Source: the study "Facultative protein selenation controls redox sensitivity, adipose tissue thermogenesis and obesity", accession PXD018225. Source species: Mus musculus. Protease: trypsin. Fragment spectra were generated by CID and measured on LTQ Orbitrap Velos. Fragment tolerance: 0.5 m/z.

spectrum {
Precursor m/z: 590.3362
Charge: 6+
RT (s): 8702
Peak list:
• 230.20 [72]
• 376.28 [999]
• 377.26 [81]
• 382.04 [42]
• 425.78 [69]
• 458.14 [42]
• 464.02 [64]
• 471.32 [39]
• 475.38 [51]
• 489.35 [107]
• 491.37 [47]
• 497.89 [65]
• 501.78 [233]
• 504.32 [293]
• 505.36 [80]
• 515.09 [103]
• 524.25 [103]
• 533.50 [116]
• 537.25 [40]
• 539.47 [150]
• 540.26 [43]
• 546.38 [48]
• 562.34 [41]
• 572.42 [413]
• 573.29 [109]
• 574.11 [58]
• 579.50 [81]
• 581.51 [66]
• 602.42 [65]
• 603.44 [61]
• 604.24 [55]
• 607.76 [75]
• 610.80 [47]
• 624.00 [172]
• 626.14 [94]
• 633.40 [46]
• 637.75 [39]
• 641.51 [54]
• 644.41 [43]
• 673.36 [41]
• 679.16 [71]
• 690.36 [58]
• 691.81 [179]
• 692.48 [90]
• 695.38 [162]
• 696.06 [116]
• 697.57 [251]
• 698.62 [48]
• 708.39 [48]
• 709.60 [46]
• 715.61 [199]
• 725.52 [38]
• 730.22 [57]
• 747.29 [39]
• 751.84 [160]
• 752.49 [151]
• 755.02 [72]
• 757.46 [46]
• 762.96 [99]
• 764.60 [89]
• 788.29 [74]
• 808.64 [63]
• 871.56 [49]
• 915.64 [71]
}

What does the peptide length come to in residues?
26 amino acid residues.

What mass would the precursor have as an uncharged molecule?
Computed: 3535.974 Da. Method: (m/z − 1.00728) × 6.

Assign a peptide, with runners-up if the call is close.
  [TMT6plex]-AGLSLK[TMT6plex]DMDLIDVNEAFAPQFLSVQK[TMT6plex] (0.99)

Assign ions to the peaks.
376.28	y1
504.32	y2
690.36	y4
624.00	y9 2+
697.57	y10 2+
471.32	b3
515.09	b6 2+
572.42	b7 2+
695.38	b9 2+
751.84	b10 2+
915.64	b13 2+
377.26	y1 13C
505.36	y2 13C

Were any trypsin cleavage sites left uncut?
missed=1; after K6.

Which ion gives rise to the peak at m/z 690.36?
Identity of m/z 690.36: y4 - the last 4 residues (SVQK), charge 1+.

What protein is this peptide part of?
3-ketoacyl-CoA thiolase, mitochondrial (Acaa2, Q8BWT1), residues 307 to 332.